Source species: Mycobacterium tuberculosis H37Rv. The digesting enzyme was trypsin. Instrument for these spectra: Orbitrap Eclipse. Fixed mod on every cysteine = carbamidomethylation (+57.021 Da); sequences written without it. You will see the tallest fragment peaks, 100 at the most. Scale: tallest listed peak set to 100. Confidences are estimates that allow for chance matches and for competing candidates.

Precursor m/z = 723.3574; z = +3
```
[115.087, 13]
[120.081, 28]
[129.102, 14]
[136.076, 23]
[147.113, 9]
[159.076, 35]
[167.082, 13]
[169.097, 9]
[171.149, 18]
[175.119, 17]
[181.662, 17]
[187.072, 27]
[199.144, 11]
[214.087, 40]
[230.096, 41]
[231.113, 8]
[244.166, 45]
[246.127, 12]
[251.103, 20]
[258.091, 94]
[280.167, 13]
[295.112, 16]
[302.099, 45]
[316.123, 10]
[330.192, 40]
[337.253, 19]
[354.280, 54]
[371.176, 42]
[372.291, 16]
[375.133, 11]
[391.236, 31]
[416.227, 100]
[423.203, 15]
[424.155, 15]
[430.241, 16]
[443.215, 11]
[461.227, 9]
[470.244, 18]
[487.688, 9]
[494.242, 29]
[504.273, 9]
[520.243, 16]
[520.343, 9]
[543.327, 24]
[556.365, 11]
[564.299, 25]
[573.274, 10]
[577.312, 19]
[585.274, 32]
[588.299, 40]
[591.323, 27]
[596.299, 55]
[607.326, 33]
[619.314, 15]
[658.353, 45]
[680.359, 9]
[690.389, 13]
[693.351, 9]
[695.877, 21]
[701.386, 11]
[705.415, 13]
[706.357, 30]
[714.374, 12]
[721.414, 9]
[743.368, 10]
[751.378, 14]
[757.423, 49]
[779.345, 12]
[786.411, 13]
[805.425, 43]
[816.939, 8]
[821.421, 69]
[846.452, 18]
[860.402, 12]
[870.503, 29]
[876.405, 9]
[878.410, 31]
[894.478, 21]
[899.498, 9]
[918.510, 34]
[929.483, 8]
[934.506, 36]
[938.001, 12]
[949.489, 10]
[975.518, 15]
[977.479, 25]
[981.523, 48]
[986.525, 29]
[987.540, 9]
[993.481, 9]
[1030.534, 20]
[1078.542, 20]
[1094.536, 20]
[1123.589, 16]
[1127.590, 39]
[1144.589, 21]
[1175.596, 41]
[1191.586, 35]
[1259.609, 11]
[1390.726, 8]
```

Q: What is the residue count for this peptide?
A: 19 residues long.

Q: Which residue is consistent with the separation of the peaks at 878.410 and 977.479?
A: The observed gap, 99.069, agrees with the residue mass of valine (V), 99.068.

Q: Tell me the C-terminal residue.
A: It is arginine (R).

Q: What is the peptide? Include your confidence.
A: VVMQDFTGVPCIVDLATM[Oxidation]R (almost certain)

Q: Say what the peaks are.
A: 120.08: Imm-F, 171.15: a2, 175.12: y1, 199.14: b2, 423.20: y3, 430.24: y4-CH4SO, 494.24: y4, 543.33: y5-CH4SO, 564.30: y10-CH4SO 2+, 573.27: b5, 596.30: y10 2+, 607.33: y5, 658.35: y6-CH4SO, 757.42: y7-CH4SO, 821.42: y7, 860.40: b8-H2O, 870.50: y8-CH4SO, 878.41: b8, 934.51: y8, 949.49: a9, 977.48: b9, 1030.53: y9-CH4SO, 1094.54: y9, 1127.59: y10-CH4SO, 1191.59: y10

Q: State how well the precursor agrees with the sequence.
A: The mass error is +1.3 ppm, as the calculated m/z is 723.3565.

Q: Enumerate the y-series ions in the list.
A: y1, y3, y4, y5, y7, y8, y9 and y10.

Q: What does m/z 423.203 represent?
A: Peak at m/z 423.203, assigned y3: the last 3 residues (TMR), charge 1+.

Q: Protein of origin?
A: Aconitate hydratase A (acn, O53166), residues 84 to 102.